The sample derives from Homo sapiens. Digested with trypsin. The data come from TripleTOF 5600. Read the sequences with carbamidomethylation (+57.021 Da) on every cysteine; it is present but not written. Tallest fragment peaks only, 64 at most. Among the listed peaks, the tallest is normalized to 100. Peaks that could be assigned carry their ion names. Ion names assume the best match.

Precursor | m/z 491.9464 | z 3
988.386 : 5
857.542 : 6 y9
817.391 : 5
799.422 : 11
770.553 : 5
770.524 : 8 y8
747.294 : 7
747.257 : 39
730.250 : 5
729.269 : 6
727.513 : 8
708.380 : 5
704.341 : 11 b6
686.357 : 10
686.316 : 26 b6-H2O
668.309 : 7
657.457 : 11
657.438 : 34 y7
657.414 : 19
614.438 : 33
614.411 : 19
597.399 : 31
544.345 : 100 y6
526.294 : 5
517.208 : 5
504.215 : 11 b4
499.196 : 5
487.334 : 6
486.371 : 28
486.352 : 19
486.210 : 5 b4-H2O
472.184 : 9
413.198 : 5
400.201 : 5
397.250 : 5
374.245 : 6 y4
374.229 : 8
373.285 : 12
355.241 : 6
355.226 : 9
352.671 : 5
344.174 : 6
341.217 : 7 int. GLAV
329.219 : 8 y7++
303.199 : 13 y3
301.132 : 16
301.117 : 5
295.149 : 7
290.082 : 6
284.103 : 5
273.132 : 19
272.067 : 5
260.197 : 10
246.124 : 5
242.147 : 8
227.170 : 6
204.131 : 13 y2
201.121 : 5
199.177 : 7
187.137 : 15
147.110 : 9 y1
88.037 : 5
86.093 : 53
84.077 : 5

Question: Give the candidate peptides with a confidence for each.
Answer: TIECISLIGLAVGK
Match probability: 0.99